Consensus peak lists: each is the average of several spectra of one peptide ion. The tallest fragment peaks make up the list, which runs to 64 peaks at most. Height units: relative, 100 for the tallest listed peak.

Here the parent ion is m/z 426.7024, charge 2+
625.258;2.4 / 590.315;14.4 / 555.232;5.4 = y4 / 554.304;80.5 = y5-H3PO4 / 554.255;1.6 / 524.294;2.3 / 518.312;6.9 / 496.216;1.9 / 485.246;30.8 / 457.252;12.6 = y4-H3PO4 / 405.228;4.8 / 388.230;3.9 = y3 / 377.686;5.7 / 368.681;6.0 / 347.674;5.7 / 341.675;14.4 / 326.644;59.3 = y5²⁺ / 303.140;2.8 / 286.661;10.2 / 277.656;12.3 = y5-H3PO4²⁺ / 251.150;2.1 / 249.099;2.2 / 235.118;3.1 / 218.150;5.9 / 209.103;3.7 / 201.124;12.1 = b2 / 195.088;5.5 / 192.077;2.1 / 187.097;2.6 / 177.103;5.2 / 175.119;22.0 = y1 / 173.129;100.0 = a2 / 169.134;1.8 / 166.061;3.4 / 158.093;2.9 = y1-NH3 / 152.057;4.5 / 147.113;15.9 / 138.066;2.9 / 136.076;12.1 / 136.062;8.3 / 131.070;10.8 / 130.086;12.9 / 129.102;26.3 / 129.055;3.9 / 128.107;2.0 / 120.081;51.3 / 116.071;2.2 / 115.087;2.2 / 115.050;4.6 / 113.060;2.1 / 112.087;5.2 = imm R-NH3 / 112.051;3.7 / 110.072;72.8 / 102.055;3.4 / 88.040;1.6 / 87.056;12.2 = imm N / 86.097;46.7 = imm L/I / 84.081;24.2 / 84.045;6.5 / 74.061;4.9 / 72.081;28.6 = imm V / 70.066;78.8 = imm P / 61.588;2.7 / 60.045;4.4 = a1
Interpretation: SLPS[Phospho]NVR 0.90; TVPAQT[Phospho]R 0.05
Formula: C32H58N11O14P
Theoretical neutral mass: 851.3902 Da

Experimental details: The analysed material came from Escherichia coli. Spectra were acquired by HCD fragmentation.